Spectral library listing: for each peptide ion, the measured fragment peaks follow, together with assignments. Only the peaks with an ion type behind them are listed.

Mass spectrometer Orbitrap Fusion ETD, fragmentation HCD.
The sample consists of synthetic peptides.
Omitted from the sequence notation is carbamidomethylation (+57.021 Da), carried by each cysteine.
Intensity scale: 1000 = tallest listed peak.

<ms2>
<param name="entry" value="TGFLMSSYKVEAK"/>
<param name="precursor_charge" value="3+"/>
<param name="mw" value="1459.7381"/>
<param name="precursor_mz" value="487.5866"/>
<mass>120.081 129.102 130.086 131.081 136.076 147.113 159.077 177.102 205.098 217.136 218.150 233.165 245.132 261.159 306.145 318.181 446.261 456.246 521.765 578.306 651.841 680.352 737.416 824.453 911.482 1042.523</mass>
<intensity>1000 229 71 213 132 149 271 116 99 211 250 250 72 138 127 144 77 183 489 483 228 248 92 172 545 339</intensity>
<ann>"Imm-F" "y1-18" "y1-17" "a2" "Imm-Y" "y1" "b2" "internal GF-28" "internal GF" "internal LM-28" "y2" "internal FL-28" "internal LM" "internal FL" "b3" "internal GFL" "y4" "y8^2" "y9^2" "y10^2" "y11^2" "y12^2" "y6" "y7" "y8" "y9"</ann>
</ms2>
Confidence: 0.99